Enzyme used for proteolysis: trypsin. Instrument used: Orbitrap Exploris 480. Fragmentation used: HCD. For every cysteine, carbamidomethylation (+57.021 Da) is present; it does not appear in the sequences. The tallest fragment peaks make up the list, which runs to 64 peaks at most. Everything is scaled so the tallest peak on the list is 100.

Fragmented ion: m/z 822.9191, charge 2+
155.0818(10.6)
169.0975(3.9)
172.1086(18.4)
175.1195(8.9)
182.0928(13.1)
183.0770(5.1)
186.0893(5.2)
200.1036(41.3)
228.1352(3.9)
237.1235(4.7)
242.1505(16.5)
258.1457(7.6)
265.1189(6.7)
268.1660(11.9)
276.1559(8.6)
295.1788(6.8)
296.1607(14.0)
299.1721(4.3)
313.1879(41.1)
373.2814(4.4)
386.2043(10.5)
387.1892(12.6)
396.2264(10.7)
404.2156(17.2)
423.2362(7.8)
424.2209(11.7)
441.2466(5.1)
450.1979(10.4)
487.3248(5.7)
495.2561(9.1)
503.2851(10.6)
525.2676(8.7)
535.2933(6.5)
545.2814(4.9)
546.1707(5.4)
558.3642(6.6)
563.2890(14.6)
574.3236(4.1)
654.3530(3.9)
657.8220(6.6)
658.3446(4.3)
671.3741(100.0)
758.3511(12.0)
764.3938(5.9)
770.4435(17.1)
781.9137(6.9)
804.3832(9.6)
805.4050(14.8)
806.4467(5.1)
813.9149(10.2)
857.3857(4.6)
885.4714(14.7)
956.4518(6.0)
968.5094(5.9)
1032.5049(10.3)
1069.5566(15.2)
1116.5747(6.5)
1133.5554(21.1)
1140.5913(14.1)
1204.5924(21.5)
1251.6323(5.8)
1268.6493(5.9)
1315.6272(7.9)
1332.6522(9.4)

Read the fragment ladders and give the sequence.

Precursor m/z 822.9191 at 2+ works out to 1643.824 Da neutral mass.

Take water plus a proton (19.018) as the start and read the y series from the C-terminus:
y2 276.1559: +257.1381 = a gap, perhaps E + K, or R + T
y3 404.2156: +128.0597 = Q
y4 503.2851: +99.0695 = V
y5 574.3236: +71.0385 = A
y6 671.3741: +97.0505 = P
y7 770.4435: +99.0694 = V
y8 885.4714: +115.0279 = D
y9 1032.5049: +147.0335 = M(+15.99)
y10 1133.5554: +101.0505 = T
y11 1204.5924: +71.0370 = A
y12 1332.6522: +128.0598 = Q
MH+ - last y ion: 312.18 = a gap (residues unknown)

We read the b series from the N-terminus, starting from a proton (1.007):
b2 200.1036: +199.0963 = a gap, perhaps A + Q
b3 313.1879: +113.0843 = L/I
b4 441.2466: +128.0587 = Q

So far the sequence reads [gap 199.0963]LQATM(+15.99)DVPAVQ[gap 257.1381], with masses in place of the unread parts. Each L may be isoleucine.

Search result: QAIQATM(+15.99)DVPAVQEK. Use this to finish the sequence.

199.0963 Da is QA, whose residues add up to 199.096.
257.1381 Da is EK, whose residues add up to 257.138.
Whole peptide: calculated 1643.819 Da, measured 1643.824.

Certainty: almost certain, 99%
Identified fragments: 169.0975 int(PA), 172.1086 a2, 182.0928 b2-H2O, 183.0770 b2-NH3, 200.1036 b2, 228.1352 int(VQ), 242.1505 int(IQ), 258.1457 y2-H2O, 268.1660 int(VPA), 276.1559 y2, 295.1788 b3-H2O, 296.1607 b3-NH3, 299.1721 int(AVQ), 313.1879 b3, 386.2043 y3-H2O, 387.1892 y3-NH3, 396.2264 int(PAVQ), 404.2156 y3, 423.2362 b4-H2O, 424.2209 b4-NH3, 441.2466 b4, 495.2561 b5-NH3, 503.2851 y4, 525.2676 int(PAVQE), 574.3236 y5, 654.3530 y6-NH3, 657.8220 y12-H2O^2+, 671.3741 y6, 770.4435 y7, 813.9149 prec-H2O^2+, 857.3857 b8-H2O, 885.4714 y8, 956.4518 b9-H2O, 968.5094 y9-CH4SO, 1032.5049 y9, 1069.5566 y10-CH4SO, 1133.5554 y10, 1140.5913 y11-CH4SO, 1204.5924 y11, 1268.6493 y12-CH4SO, 1315.6272 y12-NH3, 1332.6522 y12